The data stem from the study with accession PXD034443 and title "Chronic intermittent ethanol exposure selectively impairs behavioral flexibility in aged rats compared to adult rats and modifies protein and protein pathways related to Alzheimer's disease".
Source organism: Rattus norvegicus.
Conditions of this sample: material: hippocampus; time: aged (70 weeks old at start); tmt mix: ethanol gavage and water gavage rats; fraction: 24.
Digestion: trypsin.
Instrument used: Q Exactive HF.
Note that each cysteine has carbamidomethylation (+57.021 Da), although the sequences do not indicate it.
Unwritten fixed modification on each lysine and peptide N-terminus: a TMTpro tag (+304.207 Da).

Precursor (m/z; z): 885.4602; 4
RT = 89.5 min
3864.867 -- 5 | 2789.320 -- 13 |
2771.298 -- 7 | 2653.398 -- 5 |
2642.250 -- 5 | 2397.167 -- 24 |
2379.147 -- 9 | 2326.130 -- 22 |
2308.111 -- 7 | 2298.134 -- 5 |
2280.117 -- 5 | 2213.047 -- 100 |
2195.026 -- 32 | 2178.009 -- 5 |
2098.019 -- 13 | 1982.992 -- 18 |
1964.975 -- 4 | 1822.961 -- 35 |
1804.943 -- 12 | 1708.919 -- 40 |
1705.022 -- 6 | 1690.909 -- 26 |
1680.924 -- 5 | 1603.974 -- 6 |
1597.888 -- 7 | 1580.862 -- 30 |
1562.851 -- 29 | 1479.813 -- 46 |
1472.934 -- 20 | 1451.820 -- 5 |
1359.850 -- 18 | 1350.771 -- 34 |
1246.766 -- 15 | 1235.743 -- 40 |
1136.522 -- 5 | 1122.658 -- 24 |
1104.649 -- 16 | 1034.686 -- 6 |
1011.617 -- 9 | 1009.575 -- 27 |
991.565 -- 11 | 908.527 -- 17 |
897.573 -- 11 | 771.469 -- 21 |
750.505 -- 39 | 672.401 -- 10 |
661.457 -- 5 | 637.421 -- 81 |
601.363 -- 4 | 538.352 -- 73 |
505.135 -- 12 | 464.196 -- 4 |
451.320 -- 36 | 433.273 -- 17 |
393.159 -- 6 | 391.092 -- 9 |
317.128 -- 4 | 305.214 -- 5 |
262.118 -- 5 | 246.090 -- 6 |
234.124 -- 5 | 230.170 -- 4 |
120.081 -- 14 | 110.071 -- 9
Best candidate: QPAAVHTLIDETQNCDDIAMNFIVSK (prob. 99%)
Mass error: +0.7 ppm | Intensity explained: 90% | Bond coverage: 24 of 25 | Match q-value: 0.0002 | Protein's organism: Rattus norvegicus | Order taken from the database: P2-A3
Peak annotations: {"imm(H)": 110.071, "imm(F)": 120.081, "int(NF-CO)": 234.124, "int(MN)": 246.090, "int(NF)": 262.118, "whole tag": 305.214, "int(AMN)": 317.128, "int(CDD)": 391.092, "int(MNF)": 393.159, "b1": 433.273, "y1": 451.320, "int(AMNF)": 464.196, "int(NCDD)": 505.135, "y2": 538.352, "b3": 601.363, "y3": 637.421, "b4": 672.401, "y4": 750.505, "b5": 771.469, "y5": 897.573, "b6": 908.527, "b7-H2O": 991.565, "b7": 1009.575, "y6": 1011.617, "b8-H2O": 1104.649, "b8": 1122.658, "b9": 1235.743, "b10": 1350.771, "a11": 1451.820, "b11": 1479.813, "b12-H2O": 1562.851, "b12": 1580.862, "a13": 1680.924, "b13-H2O": 1690.909, "b13": 1708.919, "b14-H2O": 1804.943, "b14": 1822.961, "b15-H2O": 1964.975, "b15": 1982.992, "b16": 2098.019, "b17-H2O": 2195.026, "b17": 2213.047, "a18": 2298.134, "b18-H2O": 2308.111, "b18": 2326.130, "b19-H2O": 2379.147, "b19": 2397.167, "b21": 2642.250, "b22-H2O": 2771.298, "b22": 2789.320}